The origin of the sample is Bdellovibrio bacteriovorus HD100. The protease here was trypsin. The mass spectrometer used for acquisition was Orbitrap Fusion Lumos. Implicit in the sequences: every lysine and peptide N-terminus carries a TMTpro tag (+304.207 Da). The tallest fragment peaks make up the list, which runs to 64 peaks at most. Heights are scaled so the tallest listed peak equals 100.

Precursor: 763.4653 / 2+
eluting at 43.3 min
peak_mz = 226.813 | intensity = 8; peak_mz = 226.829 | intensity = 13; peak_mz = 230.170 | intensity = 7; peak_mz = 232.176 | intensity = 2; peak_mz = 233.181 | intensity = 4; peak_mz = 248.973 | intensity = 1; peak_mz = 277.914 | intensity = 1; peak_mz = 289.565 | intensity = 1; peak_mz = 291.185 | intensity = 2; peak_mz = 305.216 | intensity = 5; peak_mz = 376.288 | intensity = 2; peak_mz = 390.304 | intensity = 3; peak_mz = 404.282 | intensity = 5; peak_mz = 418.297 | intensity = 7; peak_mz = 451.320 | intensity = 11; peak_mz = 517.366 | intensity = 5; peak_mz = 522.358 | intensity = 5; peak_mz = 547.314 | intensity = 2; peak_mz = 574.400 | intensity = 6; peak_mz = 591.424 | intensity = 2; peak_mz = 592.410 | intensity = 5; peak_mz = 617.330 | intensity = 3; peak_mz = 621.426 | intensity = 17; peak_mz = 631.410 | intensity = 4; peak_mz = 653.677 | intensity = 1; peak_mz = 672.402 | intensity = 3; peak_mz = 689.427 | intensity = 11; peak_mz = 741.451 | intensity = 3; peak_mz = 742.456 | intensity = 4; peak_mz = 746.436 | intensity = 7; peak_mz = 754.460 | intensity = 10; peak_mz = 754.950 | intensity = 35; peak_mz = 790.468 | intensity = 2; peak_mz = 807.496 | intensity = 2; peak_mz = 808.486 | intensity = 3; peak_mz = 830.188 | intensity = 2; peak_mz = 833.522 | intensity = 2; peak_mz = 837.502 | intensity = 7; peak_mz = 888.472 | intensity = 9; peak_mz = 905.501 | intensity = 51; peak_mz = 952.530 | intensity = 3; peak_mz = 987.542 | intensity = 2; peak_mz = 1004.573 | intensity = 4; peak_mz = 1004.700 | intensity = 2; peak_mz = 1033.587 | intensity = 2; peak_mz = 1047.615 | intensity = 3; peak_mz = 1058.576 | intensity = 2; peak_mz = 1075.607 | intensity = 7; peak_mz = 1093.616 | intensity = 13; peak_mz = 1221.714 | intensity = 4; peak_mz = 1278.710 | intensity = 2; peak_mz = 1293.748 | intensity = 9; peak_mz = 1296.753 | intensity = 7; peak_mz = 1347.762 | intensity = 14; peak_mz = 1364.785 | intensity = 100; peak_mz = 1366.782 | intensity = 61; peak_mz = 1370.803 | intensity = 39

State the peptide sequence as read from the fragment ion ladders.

The precursor appears at m/z 763.4653 with charge 2+; its neutral mass is 1524.916 Da.

Start at 19.018 (water plus a proton) and follow the y series from the C-terminus:
y1 451.320: +432.302 = K(+304.21)
y2 522.358: +71.038 = A
y3 621.426: +99.068 = V
y5 837.502: +216.076 = a gap that may be C + L/I, or D + T, or E + S (this step gives no order)
y6 952.530: +115.028 = D
From the final y ion to the whole peptide (MH+): 573.39 = a gap that may be L/I + R, after taking off the terminal +304.21 (this step gives no order)

b-ion series, N-terminus onward, starting at 1.007 (a proton):
b1 418.297: +417.290 = L/I with the terminal +304.21
b2 574.400: +156.103 = R
b3 689.427: +115.027 = D
b4 790.468: +101.041 = T
b5 905.501: +115.033 = D
b6 1004.573: +99.072 = V
b7 1075.607: +71.034 = A
Delta (MH+ - H2O - last b): 432.31 = K(+304.21)

The peptide assignment is IRDTDVAK, for which the calculated mass is 1524.912 Da. These steps cannot tell L from I.

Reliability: 99%
Peak annotations: 305.216 -> intact tag, 390.304 -> a1+, 418.297 -> b1+, 451.320 -> y1+, 522.358 -> y2+, 574.400 -> b2+, 621.426 -> y3+, 672.402 -> b3-NH3+, 689.427 -> b3+, 754.460 -> prec-H2O++, 754.950 -> prec-NH3++, 790.468 -> b4+, 837.502 -> y5+, 888.472 -> b5-NH3+, 905.501 -> b5+, 952.530 -> y6+, 987.542 -> b6-NH3+, 1004.573 -> b6+, 1047.615 -> a7+, 1058.576 -> b7-NH3+, 1075.607 -> b7+